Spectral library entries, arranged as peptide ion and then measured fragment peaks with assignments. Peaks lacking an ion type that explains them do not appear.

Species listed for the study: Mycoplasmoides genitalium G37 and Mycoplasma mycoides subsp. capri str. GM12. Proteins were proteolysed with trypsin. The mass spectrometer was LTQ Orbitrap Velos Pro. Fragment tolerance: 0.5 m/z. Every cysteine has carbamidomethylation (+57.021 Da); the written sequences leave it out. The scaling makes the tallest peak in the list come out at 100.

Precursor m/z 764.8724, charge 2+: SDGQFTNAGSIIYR
(338.17,24%) y2
(388.17,11%) b4
(451.26,36%) y3
(517.26,11%) b5-H2O
(535.26,14%) b5
(564.43,16%) y4
(618.34,13%) b6-H2O
(635.34,11%) y11^2
(651.43,17%) y5
(663.84,13%) y12^2
(708.51,80%) y6
(733.35,14%) b7-NH3
(779.51,43%) y7
(804.43,24%) b8-NH3
(821.43,21%) b8
(893.60,57%) y8
(994.60,100%) y9
(1060.60,19%) b11-H2O
(1078.69,15%) b11
(1141.77,64%) y10
(1173.69,14%) b12-H2O
(1191.69,13%) b12
(1309.68,21%) y12-NH3
(1326.85,24%) y12
(1354.78,11%) b13
Confidence: firm, 99%

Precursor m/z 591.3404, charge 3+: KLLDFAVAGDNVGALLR
(288.17,4%) y2
(394.34,3%) b7^2
(401.34,6%) y3
(472.42,7%) y4
(529.43,79%) y5
(573.26,13%) b11^2
(628.43,7%) y6
(688.51,9%) b6
(787.52,20%) b7
(799.43,7%) b16^2
(857.60,4%) y8
(858.52,15%) b8
(914.60,11%) y9
(968.60,5%) y10-NH3
(985.69,11%) y10
(1030.60,3%) b10
(1144.86,23%) b11
(1225.84,11%) b12-H2O
(1243.85,100%) b12
(1371.85,13%) b14
(1484.85,9%) b15
(1598.02,16%) b16
Confidence: firm, 99%